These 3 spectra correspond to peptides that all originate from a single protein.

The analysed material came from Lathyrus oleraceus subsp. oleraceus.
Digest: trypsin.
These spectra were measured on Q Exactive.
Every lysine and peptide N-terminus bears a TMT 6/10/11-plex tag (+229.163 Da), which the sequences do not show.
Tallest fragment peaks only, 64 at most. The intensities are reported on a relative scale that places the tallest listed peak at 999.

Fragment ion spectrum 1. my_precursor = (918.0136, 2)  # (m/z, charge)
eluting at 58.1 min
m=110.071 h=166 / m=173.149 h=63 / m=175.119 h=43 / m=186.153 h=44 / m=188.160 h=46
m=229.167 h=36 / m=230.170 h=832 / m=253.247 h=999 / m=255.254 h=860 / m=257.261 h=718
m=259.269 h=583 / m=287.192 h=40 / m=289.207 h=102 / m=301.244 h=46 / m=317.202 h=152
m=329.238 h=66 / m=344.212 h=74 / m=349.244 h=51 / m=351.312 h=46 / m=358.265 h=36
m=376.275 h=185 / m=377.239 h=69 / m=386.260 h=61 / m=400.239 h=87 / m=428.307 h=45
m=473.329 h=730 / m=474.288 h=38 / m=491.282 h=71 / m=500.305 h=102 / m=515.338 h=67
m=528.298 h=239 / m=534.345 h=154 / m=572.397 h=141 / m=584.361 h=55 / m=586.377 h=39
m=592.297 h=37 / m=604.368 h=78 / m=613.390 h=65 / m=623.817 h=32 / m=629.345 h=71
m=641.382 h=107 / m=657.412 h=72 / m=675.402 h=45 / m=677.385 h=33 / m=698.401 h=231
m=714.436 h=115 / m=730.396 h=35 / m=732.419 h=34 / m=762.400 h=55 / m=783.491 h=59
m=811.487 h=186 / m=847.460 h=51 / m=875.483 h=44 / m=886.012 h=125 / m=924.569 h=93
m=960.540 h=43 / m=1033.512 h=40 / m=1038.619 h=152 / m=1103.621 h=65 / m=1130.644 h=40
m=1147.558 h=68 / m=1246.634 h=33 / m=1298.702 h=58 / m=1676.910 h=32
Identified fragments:
y1 376.275
y2 473.329
y5 847.460
y6 960.540
y8 1130.644
b1 317.202
b3 592.297
b5 762.400
b6 875.483
y1-H2O 358.265
y3-H2O 584.361
y10-H2O++ 677.385
b2-CH4SO 400.239
b3-CH4SO 528.298
b4-CH4SO 641.382
b5-CH4SO 698.401
b6-CH4SO 811.487
b7-CH4SO 924.569
b8-CH4SO 1038.619
b10-CH4SO 1298.702
a1 289.207
precursor-CH4SO++ 886.012
cleaved tag 230.170
ID: SM[+15.9949]QIGLINMEPK - 0.99

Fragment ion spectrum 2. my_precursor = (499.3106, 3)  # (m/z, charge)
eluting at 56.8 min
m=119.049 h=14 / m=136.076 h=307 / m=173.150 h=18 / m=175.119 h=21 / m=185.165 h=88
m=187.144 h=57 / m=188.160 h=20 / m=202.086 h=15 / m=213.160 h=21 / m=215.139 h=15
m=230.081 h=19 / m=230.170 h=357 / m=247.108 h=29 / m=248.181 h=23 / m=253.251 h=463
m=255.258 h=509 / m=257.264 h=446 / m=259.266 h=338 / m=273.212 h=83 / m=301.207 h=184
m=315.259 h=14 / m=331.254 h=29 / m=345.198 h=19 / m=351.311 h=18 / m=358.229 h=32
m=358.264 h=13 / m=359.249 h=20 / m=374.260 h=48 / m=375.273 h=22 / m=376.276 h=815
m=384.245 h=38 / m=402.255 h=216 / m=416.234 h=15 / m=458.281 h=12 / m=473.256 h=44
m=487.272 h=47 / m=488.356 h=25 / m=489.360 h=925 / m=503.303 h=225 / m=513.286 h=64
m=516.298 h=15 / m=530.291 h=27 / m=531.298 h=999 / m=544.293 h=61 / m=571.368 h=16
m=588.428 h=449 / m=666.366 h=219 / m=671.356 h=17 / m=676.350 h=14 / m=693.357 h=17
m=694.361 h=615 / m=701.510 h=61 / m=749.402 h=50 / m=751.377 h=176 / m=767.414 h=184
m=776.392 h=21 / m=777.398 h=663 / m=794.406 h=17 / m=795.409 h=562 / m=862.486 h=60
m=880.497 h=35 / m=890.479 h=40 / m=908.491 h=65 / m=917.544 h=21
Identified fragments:
y1 376.276
y2 489.360
y3 588.428
y4 701.510
b1 301.207
b2 402.255
b3 531.298
b4 694.361
b5 795.409
b6 908.491
y1-H2O 358.264
y1-NH3 359.249
b2-H2O 384.245
b3-H2O 513.286
b4-H2O 676.350
b5-H2O 777.398
b6-H2O 890.479
a1 273.212
a2 374.260
a3 503.303
a4 666.366
a5 767.414
a6 880.497
internal IV-CO 185.165
internal TI-CO 187.144
internal IV 213.160
internal TI 215.139
imm. Y 136.076
cleaved tag 230.170
ID: ATEYTIVLK - 0.99

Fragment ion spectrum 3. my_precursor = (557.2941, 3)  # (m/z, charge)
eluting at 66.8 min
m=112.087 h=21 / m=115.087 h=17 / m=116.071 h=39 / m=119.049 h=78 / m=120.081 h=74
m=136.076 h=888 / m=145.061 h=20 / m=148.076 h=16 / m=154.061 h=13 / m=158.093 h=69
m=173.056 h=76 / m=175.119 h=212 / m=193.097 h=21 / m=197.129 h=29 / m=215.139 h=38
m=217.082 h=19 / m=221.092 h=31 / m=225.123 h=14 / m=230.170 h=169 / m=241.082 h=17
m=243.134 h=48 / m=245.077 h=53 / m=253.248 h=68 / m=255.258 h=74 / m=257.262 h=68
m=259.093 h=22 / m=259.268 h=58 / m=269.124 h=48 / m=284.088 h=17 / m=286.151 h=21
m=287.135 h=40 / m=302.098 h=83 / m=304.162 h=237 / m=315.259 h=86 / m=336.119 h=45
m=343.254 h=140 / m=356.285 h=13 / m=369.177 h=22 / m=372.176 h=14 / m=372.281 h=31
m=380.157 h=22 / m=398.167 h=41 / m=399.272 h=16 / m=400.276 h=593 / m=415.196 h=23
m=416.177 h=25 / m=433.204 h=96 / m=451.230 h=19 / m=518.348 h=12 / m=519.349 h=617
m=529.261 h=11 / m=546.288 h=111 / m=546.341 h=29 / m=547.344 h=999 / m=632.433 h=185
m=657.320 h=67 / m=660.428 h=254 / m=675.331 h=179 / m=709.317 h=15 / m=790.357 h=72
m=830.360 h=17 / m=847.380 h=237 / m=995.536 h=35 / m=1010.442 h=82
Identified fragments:
y1 175.119
y2 304.162
y3 433.204
y4 546.288
y5 675.331
y6 790.357
y7 847.380
y8 1010.442
b1 343.254
b2 400.276
b3 547.344
b4 660.428
b7 995.536
y1-NH3 158.093
y2-H2O 286.151
y2-NH3 287.135
y3-H2O 415.196
y3-NH3 416.177
y4-NH3 529.261
y5-H2O 657.320
y7-NH3 830.360
a1 315.259
a2 372.281
a3 519.349
a4 632.433
internal GD-CO 145.061
internal GD 173.056
internal YG-CO 193.097
internal EL-CO 215.139
internal DE-CO 217.082
internal YG 221.092
internal EL-H2O 225.123
internal EE-H2O 241.082
internal EL 243.134
internal DE 245.077
internal EE 259.093
internal GDE-H2O 284.088
internal GDE 302.098
internal YGD 336.119
internal ELE 372.176
imm. R-NH3 112.087
imm. F 120.081
imm. Y 136.076
cleaved tag 230.170
ID: LGFIYGDELEER - 0.99

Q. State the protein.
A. Cupin type-1 domain-containing protein (KIW84_076090, A0A9D4VX01, Pisum sativum).

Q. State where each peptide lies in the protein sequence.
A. SMQIGLINMEPK (40-51), LGFIYGDELEER (74-85), ATEYTIVLK (305-313).

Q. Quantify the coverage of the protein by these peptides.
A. They account for 33 of the protein's 454 residues (7%).